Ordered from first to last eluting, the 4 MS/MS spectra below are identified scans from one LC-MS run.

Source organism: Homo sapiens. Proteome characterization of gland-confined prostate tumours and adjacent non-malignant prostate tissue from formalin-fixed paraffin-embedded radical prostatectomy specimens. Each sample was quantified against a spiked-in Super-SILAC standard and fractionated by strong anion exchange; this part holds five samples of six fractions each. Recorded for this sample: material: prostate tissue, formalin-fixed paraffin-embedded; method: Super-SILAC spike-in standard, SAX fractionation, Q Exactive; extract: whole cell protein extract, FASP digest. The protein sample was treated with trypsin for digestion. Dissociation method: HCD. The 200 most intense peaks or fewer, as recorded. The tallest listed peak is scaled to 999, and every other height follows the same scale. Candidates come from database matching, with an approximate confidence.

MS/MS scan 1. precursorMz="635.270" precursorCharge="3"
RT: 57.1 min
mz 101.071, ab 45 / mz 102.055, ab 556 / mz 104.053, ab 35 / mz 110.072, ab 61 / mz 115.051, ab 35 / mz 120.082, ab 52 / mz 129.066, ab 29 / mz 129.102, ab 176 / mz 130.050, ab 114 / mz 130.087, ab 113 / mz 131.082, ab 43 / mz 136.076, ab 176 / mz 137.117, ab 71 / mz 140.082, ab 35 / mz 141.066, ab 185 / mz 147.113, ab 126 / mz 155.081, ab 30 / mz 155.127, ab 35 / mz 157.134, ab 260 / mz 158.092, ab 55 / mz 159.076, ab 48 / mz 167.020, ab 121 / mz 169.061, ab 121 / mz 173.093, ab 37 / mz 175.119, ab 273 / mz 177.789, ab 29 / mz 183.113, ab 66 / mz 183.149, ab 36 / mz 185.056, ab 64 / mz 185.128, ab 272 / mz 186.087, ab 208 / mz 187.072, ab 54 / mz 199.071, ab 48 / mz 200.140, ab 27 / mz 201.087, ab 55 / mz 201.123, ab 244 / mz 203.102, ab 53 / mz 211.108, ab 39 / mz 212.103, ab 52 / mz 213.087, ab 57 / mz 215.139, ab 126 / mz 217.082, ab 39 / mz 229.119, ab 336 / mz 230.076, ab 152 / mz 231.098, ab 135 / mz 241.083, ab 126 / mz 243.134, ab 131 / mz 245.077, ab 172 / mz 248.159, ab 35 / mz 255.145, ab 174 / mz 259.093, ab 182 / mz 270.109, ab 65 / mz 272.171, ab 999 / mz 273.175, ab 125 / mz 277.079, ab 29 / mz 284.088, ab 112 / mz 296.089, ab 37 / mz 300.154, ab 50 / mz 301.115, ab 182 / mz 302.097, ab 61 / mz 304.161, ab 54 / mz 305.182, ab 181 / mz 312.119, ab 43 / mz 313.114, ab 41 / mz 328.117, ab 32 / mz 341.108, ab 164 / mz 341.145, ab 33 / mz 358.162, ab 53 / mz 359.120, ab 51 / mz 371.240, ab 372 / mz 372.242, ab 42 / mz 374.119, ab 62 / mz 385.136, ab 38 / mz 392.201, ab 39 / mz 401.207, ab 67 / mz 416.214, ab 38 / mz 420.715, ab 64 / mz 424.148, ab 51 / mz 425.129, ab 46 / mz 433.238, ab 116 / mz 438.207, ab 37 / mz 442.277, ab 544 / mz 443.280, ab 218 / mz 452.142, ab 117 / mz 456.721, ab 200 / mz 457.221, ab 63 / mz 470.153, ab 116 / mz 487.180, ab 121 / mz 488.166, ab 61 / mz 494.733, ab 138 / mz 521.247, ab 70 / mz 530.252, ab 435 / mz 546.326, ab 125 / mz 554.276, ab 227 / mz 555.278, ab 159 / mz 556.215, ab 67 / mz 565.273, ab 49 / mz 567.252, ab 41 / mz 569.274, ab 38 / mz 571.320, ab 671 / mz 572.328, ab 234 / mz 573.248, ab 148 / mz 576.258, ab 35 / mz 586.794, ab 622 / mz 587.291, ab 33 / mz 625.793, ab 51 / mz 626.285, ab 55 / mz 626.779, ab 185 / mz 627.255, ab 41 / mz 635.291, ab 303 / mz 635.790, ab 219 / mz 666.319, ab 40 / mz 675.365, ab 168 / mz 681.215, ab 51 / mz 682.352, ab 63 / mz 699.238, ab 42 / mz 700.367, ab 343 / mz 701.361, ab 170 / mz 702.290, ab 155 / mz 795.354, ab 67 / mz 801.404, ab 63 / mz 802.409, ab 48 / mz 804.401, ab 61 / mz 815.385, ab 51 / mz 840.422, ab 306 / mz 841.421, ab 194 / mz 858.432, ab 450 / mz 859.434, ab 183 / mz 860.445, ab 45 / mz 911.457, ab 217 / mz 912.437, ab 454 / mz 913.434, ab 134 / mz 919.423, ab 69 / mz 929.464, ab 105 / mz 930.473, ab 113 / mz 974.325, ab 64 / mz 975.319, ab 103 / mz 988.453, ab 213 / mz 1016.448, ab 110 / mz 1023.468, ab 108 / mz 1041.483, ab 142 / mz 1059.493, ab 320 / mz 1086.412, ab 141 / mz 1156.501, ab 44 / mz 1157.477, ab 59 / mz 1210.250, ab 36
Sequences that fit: {"ANDGEGGDEEAGTEEAVPR selected as M+1": "85%"}
Modified residues: none | Backbone bonds with an ion: 12 of 18 | Protein match: Cdc42 effector protein 4 (CDC42EP4, Q9H3Q1) | Species: Homo sapiens | Measured neutral mass: 1902.788 Da (M+1 peak) | Residues the ladder does not order: A1-N2, G4-E5, G6-E10
Fragment annotation:
- y2, 272.17
- y5, 571.32
- imm(E), 102.06
- y4, 442.28
- y9-NH3, 912.44
- y8, 858.43
- y3, 371.24
- y6, 700.37
- y8-H2O, 840.42
- y1, 175.12
- y5 isotope, 572.33
- y4 isotope, 443.28
- y9-H2O, 911.46
- b2, 186.09
- y9-NH3++, 456.72
- y8-H2O isotope, 841.42
- internal-GT-H2O, 141.07
- y8 isotope, 859.43
- internal-EE, 259.09
- b3, 301.12
- y2-NH3, 255.15
- internal-DE, 245.08
- b4-NH3, 341.11
- internal-ND, 230.08
- y10-NH3, 1041.48
- internal-TE, 231.10
- y9-NH3 isotope, 913.43
- internal-EE-H2O, 241.08
- y2 isotope, 273.18
- b2-NH3, 169.06
- b5, 487.18
- b5-NH3, 470.15
- y9 isotope, 930.47
- b3-NH3, 284.09
- y9, 929.46
- y10-NH3++, 521.25
- y7++, 401.21
- b10, 974.33
- y8-H2O++, 420.72
- y6-H2O, 682.35
- y9-NH3++ isotope, 457.22
- y7, 801.40
- internal-DEE, 374.12
- internal-DGE, 302.10
- internal-TE-H2O, 213.09
- internal-EA, 201.09
- a2, 158.09
- internal-GE, 187.07
- internal-TE-CO, 203.10
- internal-DGEG, 359.12
- internal-EAV, 300.15
- internal-GT, 159.08
- y7 isotope, 802.41
- internal-AG-CO, 101.07
- internal-GT-CO, 131.08
- y3 isotope, 372.24
- y7-H2O++, 392.20
- internal-DE-CO, 217.08
- internal-EA-CO, 173.09
- internal-GG, 115.05
- internal-AG, 129.07

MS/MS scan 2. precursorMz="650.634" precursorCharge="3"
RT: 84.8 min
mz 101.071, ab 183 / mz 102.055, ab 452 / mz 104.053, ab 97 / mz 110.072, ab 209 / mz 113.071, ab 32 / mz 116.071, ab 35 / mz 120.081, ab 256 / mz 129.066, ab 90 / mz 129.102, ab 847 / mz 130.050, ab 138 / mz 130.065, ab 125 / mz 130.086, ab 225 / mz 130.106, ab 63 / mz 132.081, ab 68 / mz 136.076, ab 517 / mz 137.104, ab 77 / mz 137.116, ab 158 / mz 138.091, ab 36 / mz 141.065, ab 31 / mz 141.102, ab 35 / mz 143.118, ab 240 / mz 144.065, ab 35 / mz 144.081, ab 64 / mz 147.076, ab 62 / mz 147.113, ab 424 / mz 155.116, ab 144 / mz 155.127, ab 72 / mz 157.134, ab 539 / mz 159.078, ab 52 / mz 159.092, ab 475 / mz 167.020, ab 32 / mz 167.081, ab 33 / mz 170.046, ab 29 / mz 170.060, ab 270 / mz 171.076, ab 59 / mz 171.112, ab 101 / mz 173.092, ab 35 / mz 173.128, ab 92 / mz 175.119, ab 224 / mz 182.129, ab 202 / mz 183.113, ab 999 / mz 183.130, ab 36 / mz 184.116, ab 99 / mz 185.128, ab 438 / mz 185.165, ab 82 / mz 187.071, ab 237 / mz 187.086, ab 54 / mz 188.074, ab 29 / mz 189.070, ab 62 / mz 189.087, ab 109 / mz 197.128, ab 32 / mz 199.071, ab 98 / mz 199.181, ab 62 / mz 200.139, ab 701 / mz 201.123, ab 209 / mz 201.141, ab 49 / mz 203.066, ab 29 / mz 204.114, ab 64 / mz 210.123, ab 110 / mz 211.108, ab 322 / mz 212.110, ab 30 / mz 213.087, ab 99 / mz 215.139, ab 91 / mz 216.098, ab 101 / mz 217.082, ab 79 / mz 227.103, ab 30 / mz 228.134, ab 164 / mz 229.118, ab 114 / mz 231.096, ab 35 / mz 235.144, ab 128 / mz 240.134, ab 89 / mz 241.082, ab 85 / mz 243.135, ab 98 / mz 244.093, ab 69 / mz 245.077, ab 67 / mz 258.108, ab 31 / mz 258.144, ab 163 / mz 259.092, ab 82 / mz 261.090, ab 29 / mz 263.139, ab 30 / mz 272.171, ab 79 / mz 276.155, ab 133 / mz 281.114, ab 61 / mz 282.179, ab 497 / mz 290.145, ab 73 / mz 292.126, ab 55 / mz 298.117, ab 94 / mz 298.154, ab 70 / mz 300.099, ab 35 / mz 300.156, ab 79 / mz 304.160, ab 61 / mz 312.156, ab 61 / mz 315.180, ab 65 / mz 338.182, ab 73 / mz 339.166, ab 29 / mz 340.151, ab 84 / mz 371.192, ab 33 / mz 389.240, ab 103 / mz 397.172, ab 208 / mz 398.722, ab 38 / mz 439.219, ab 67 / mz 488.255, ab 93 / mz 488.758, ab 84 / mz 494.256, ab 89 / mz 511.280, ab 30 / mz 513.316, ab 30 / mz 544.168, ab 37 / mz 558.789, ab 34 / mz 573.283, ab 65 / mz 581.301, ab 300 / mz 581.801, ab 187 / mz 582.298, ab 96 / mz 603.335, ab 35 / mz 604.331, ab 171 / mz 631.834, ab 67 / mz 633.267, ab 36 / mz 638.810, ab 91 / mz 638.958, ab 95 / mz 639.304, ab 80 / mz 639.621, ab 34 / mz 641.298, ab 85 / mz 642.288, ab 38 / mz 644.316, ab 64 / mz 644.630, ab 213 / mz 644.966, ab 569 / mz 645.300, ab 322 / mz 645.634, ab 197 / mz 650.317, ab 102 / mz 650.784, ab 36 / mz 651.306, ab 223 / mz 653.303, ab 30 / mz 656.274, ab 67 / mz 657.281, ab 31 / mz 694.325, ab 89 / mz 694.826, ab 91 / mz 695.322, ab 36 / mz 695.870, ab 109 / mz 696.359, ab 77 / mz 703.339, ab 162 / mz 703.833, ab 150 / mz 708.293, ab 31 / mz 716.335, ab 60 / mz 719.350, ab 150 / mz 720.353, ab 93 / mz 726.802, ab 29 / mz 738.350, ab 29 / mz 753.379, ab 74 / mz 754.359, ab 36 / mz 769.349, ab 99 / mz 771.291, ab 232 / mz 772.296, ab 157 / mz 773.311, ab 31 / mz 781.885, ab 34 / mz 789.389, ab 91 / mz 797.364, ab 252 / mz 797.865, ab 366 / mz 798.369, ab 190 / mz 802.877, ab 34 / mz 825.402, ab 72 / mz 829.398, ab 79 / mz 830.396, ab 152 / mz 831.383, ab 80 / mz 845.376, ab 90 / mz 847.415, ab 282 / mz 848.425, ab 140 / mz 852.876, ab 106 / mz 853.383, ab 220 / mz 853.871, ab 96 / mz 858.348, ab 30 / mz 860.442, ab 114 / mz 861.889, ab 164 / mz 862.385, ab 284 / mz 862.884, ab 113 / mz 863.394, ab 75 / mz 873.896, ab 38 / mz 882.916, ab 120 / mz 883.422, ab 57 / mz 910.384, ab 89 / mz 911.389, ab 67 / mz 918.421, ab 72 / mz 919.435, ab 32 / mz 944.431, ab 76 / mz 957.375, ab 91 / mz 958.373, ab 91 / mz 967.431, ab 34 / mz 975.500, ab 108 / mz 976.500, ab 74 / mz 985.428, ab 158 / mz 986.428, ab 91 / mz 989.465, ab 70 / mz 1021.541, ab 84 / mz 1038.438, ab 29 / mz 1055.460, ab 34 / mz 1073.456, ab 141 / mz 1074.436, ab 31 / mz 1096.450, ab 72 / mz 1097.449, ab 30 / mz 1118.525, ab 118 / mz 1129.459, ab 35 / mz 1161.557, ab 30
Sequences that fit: {"QVEGMEDWKQDSQLQ[Deamidated]K": "99%"}
Modified residues: deamidation on Q15 | Backbone bonds with an ion: 12 of 15 | Protein match: Zinc-alpha-2-glycoprotein (AZGP1, P25311) | Species: Homo sapiens | Measured neutral mass: 1948.880 Da | Residues the ladder does not order: Q1-V2, G4-M5, S12-Q13
Fragment annotation:
- y1-H2O, 129.10
- a2, 200.14
- precursor-NH3+++, 644.97
- imm(W), 159.09
- imm(E), 102.06
- y1, 147.11
- y13++ isotope, 797.87
- precursor-NH3+++ isotope, 645.30
- b2-NH3, 211.11
- y9++, 581.30
- y14++ isotope, 862.39
- y7, 847.42
- y13++, 797.36
- b7-H2O, 771.29
- y1-NH3, 130.09
- y14-NH3++, 853.38
- precursor-H2O+++, 644.63
- b4-NH3, 397.17
- precursor-NH3+++ 2nd isotope, 645.63
- y13++ 2nd isotope, 798.37
- y9++ isotope, 581.80
- a1, 101.07
- y5, 604.33
- b2, 228.13
- y14++, 861.89
- y2-H2O, 258.14
- y11++, 703.34
- b7-H2O isotope, 772.30
- y7-NH3, 830.40
- y6, 719.35
- y7 isotope, 848.43
- y2, 276.16
- y14++ 2nd isotope, 862.88
- b2-H2O, 210.12
- y8, 975.50
- y14-H2O++, 852.88
- y3, 389.24
- imm(M), 104.05
- y9++ 2nd isotope, 582.30
- y8++, 488.26
- y6 isotope, 720.35
- y10++, 638.81
- y11-NH3++, 694.83
- b8-NH3, 958.37
- b8-H2O, 957.38
- y11-H2O++, 694.33
- b3-NH3, 340.15
- y8++ isotope, 488.76
- y7-H2O, 829.40
- y14++ 3rd isotope, 863.39
- y8 isotope, 976.50
- b6-H2O, 656.27
- a2 isotope, 201.14
- y11-NH3++ isotope, 695.32
- internal-QLQ[Deamidated], 371.19
- b12-H2O++, 708.29
- b6-H2O isotope, 657.28
- b2-NH3 isotope, 212.11
- b3-H2O, 339.17

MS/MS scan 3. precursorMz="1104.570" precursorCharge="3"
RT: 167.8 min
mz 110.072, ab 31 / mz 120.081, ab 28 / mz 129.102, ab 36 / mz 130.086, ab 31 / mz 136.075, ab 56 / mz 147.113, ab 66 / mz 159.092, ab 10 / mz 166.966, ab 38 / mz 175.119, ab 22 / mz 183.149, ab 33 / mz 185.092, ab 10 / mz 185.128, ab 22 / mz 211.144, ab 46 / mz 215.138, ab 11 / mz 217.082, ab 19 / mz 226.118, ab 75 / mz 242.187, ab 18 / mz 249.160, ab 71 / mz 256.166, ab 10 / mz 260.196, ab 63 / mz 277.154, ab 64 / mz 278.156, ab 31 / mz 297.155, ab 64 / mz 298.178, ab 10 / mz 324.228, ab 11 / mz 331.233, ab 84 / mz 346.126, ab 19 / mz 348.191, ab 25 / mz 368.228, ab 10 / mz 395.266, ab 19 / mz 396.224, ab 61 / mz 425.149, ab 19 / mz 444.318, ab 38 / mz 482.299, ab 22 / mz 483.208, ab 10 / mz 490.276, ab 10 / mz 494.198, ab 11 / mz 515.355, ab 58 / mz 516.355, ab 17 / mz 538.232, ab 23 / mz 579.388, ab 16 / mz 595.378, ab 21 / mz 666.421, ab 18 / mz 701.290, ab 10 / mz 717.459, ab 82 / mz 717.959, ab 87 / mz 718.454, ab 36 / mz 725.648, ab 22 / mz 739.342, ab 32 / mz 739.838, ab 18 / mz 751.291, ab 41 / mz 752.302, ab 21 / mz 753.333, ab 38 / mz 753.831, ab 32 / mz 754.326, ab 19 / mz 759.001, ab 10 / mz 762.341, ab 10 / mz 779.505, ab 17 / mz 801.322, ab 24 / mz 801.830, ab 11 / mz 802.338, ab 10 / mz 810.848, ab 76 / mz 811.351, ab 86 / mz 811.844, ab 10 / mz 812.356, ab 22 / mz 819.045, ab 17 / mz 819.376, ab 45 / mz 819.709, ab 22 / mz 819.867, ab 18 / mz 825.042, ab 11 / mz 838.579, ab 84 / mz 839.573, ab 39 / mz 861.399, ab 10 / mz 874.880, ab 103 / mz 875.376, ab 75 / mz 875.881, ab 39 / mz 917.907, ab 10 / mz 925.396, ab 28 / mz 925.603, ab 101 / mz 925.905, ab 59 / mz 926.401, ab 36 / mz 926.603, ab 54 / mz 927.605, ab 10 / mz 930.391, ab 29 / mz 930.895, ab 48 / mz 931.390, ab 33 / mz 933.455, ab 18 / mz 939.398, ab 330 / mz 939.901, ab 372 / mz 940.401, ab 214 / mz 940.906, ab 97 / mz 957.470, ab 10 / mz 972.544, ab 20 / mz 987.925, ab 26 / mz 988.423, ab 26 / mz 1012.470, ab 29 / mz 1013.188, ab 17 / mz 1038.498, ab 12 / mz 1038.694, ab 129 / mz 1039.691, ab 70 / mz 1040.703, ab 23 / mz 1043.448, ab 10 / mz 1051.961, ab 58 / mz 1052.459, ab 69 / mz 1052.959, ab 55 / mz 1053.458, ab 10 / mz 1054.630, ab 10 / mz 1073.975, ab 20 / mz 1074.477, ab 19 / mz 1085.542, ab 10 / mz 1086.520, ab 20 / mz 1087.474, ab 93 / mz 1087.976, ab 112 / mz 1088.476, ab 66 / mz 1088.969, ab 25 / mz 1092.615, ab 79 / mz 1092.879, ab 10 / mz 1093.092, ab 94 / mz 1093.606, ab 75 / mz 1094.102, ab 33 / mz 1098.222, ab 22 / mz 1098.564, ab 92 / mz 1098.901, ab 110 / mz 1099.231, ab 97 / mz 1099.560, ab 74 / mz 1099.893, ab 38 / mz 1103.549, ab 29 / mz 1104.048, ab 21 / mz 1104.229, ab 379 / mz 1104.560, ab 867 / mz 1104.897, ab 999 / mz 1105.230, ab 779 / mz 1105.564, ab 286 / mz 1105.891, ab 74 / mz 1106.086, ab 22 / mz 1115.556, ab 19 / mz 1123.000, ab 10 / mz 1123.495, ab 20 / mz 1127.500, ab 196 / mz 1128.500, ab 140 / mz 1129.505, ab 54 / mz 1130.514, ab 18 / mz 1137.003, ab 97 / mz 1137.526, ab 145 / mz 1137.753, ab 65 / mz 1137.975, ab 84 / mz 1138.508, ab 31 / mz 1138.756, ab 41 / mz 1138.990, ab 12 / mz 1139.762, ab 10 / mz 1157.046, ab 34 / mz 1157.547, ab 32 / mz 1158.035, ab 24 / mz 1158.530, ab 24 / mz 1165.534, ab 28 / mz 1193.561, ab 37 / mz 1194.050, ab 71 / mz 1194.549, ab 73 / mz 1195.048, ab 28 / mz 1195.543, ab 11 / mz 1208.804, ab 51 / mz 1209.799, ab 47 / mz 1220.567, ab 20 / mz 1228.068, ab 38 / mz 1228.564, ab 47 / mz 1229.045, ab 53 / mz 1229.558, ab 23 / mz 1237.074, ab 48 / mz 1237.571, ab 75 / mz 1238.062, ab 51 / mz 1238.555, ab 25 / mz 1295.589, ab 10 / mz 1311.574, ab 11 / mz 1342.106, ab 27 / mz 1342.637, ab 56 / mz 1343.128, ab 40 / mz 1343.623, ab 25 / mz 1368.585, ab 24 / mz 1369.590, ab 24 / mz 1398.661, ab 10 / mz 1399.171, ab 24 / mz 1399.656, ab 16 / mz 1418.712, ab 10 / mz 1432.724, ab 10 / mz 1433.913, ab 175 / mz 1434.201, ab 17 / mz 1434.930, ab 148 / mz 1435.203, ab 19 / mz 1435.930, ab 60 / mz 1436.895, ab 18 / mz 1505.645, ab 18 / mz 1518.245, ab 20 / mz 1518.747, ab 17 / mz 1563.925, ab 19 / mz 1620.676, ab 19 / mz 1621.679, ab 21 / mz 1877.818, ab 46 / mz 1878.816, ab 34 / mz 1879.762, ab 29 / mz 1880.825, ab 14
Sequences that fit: {"LYAESYERDPSGHDQEPQAVLSPLIAIALK selected as M+1": "90%"}
Modified residues: none | Backbone bonds with an ion: 21 of 29 | Protein match: Phosphoglucomutase-like protein 5 (PGM5, Q15124) | Species: Homo sapiens | Measured neutral mass: 3310.688 Da (M+1 peak) | Residues the ladder does not order: L1-Y2, E4-R8, P10-S11, P23-I25
Fragment annotation:
- precursor+++ 2nd isotope, 1104.90
- precursor+++ isotope, 1104.56
- precursor+++ 3rd isotope, 1105.23
- precursor+++, 1104.23
- b16++ isotope, 939.90
- b16++, 939.40
- b16++ 2nd isotope, 940.40
- b9, 1127.50
- y14, 1433.91
- b9 isotope, 1128.50
- y10, 1038.69
- b19++ isotope, 1087.98
- precursor-NH3+++ isotope, 1098.90
- b15++, 874.88
- y9, 925.60
- precursor-NH3+++ 2nd isotope, 1099.23
- b16++ 3rd isotope, 940.91
- b20++, 1137.00
- b19++, 1087.47
- precursor-NH3+++, 1098.56
- y14++ isotope, 717.96
- b14++ isotope, 811.35
- y8, 838.58
- y3, 331.23
- y14++, 717.46
- y21++, 1092.62
- b14++, 810.85
- b22++ isotope, 1237.57
- b15++ isotope, 875.38
- internal-PQ, 226.12
- precursor-NH3+++ 3rd isotope, 1099.56
- a2, 249.16
- y10 isotope, 1039.69
- b18++ isotope, 1052.46
- b19++ 2nd isotope, 1088.48
- y1, 147.11
- y11, 1137.75
- b2, 277.15
- internal-PQA, 297.16
- y2, 260.20
- internal-PQAV, 396.22
- b18++, 1051.96
- y5, 515.36
- imm(Y), 136.08
- b18++ 2nd isotope, 1052.96
- y9 isotope, 926.60
- b9 2nd isotope, 1129.51
- y12, 1208.80
- b22++ 2nd isotope, 1238.06
- b16-NH3++, 930.90
- b22++, 1237.07
- y12 isotope, 1209.80
- b22-H2O++ isotope, 1228.56
- internal-PL, 211.14
- b16, 1877.82
- y11 isotope, 1138.76
- b15++ 2nd isotope, 875.88
- y4, 444.32
- b13++, 753.33
- b22-H2O++, 1228.07
- b21++, 1193.56
- y14++ 2nd isotope, 718.45
- y1-H2O, 129.10
- b16 isotope, 1878.82
- internal-PL-CO, 183.15
- b16-NH3++ isotope, 931.39
- b13++ isotope, 753.83
- y1-NH3, 130.09
- imm(H), 110.07
- b8, 1012.47
- b16-H2O++, 930.39
- b17++ isotope, 988.42
- b17++, 987.93
- b3, 348.19
- b22++ 3rd isotope, 1238.56
- b19++ 3rd isotope, 1088.97
- b25++ isotope, 1399.17
- b12, 1368.59
- b12 isotope, 1369.59
- y10 2nd isotope, 1040.70
- internal-IA, 185.13
- precursor-H2O+++, 1098.22
- b14 isotope, 1621.68
- internal-ES, 217.08
- b14, 1620.68
- internal-PLIA, 395.27
- b13++ 2nd isotope, 754.33
- b13, 1505.65
- y2-H2O, 242.19
- b9 3rd isotope, 1130.51
- y5 isotope, 516.36
- b26++, 1434.20
- internal-PLIAIA, 579.39
- internal-PLI, 324.23
- b11, 1311.57
- internal-PSGHD, 494.20
- b18++ 3rd isotope, 1053.46
- internal-PS, 185.09
- b25++, 1398.66
- y11 2nd isotope, 1139.76
- internal-AIA, 256.17
- b18-NH3++, 1043.45
- y9 2nd isotope, 927.61
- internal-LSP, 298.18

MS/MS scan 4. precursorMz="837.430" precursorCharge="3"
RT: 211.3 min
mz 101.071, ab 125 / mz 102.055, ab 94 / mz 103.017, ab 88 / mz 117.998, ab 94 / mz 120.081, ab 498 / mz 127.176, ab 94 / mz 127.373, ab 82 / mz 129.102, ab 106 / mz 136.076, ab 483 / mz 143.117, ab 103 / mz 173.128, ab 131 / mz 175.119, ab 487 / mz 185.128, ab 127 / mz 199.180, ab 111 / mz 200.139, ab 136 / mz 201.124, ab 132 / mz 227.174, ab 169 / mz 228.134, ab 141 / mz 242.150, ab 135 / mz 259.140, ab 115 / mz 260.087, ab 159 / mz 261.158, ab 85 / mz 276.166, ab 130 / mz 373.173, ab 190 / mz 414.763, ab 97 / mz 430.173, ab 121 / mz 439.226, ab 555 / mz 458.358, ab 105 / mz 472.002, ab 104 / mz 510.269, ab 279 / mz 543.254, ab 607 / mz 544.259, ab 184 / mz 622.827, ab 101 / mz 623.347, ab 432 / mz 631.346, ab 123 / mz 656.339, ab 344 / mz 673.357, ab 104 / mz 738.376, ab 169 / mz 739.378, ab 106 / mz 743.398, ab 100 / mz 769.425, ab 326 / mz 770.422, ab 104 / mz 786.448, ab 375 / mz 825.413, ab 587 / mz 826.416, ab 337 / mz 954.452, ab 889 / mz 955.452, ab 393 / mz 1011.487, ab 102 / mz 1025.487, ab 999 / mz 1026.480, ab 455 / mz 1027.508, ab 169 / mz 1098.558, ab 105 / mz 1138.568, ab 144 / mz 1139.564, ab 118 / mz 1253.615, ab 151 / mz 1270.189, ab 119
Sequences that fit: {"QFGNILILSGDVN[Deamidated]LAESDLAYTR": "95%"}
Modified residues: deamidation on N13 | Backbone bonds with an ion: 13 of 22 | Protein match: Spermine synthase (SMS, P52788) | Species: Homo sapiens | Measured neutral mass: 2509.268 Da | Residues the ladder does not order: Q1-L6, L8-V12
Fragment annotation:
- y9, 1025.49
- y8, 954.45
- b5-NH3, 543.25
- y7, 825.41
- y3, 439.23
- imm(F), 120.08
- y1, 175.12
- imm(Y), 136.08
- y5, 623.35
- y8 isotope, 955.45
- b7, 786.45
- b6-NH3, 656.34
- y7 isotope, 826.42
- b7-NH3, 769.43
- y4, 510.27
- internal-LSGD, 373.17
- b5-NH3 isotope, 544.26
- internal-IL, 227.17
- y6, 738.38
- internal-SGD, 260.09
- y11, 1253.62
- y10, 1138.57
- internal-NI, 228.13
- internal-NI-CO, 200.14
- internal-LS, 201.12
- internal-LS-CO, 173.13
- y2, 276.17
- internal-LA, 185.13
- a1, 101.07
- b4-NH3, 430.17
- y10 isotope, 1139.56
- y2-NH3, 259.14
- internal-IL-CO, 199.18
- y6 isotope, 739.38
- b6, 673.36
- b7-NH3 isotope, 770.42
- imm(E), 102.06